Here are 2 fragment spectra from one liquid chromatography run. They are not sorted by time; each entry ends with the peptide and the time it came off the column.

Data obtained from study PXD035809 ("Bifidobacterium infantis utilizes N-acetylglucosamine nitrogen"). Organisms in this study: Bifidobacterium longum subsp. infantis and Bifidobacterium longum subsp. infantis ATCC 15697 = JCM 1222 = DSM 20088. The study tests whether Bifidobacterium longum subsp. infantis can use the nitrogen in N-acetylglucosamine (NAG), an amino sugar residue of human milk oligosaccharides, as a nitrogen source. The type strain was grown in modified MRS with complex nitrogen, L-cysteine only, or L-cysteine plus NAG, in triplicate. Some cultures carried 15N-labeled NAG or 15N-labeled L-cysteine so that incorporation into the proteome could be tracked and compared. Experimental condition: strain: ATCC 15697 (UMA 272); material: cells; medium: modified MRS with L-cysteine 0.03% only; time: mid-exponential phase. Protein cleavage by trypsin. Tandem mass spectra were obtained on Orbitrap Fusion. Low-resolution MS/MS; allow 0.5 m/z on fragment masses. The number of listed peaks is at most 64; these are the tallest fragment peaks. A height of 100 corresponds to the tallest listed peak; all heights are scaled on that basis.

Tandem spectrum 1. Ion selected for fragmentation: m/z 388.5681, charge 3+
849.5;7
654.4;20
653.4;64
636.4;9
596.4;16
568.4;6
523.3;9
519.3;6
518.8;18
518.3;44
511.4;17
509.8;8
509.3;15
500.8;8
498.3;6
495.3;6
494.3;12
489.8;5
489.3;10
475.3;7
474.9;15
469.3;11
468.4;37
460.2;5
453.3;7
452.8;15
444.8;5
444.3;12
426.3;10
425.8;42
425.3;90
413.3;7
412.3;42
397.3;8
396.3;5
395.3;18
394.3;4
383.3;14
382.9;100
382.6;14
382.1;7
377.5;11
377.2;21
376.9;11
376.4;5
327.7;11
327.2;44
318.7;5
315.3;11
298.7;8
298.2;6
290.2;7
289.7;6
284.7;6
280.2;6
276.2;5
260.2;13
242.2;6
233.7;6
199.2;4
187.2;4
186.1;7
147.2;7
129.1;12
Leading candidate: KSVPVGQAHIK
Match confidence: 99%
Fragment assignments:
ion	m/z
y1-H2O	129.1
y1	147.2
y2	260.2
b6^2	284.7
b3-NH3	298.2
y5^2	298.7
b3	315.3
y6^2	327.2
y7^2	376.9
prec-H2O^3	382.9
b4-H2O	394.3
b4-NH3	395.3
b4-NH3 iso1	396.3
y3	397.3
b4	412.3
b4 iso1	413.3
y8^2	425.3
b9^2	452.8
y4	468.4
y4 iso1	469.3
y9^2	474.9
b5-NH3	494.3
b10^2 or y10-H2O^2	509.3
b5	511.4
y10^2	518.3
b6	568.4
y5	596.4
y6-NH3	636.4
y6	653.4
y6 iso1	654.4
y8	849.5
RT (min): 13.2

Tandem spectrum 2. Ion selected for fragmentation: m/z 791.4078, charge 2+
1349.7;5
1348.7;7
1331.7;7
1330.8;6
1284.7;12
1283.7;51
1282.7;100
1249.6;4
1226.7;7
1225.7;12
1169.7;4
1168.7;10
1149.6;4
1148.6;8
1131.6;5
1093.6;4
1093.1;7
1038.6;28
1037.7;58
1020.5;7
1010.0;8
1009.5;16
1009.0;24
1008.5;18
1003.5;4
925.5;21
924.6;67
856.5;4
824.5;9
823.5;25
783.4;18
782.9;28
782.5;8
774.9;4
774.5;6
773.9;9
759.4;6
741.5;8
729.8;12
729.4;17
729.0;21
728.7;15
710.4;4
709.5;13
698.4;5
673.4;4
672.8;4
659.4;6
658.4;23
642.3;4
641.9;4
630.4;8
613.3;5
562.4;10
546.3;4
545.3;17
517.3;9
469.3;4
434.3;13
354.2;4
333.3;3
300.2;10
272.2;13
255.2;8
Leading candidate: WLGGMLTNFQTVSK
Match confidence: 99%
Fragment assignments:
ion	m/z
a2	272.2
b2	300.2
y3	333.3
y4	434.3
a5	517.3
b5	545.3
b5 iso1	546.3
y5	562.4
y11^2	613.3
a6	630.4
y12^2	641.9
b6	658.4
b6 iso1	659.4
y13^2	698.4
y6	709.5
y6 iso1	710.4
b7-H2O	741.5
b7	759.4
prec-H2O^2	782.5
y7	823.5
y7 iso1	824.5
b8-NH3	856.5
y8	924.6
y8 iso1	925.5
b9-NH3	1003.5
b9	1020.5
y9	1037.7
y9 iso1	1038.6
b10-NH3	1131.6
b10	1148.6
b10 iso1	1149.6
y10	1168.7
y10 iso1	1169.7
y11	1225.7
y11 iso1	1226.7
b11	1249.6
y12	1282.7
y12 iso1	1283.7
b12-H2O	1330.8
b12-NH3	1331.7
b12	1348.7
b12 iso1	1349.7
RT (min): 35.6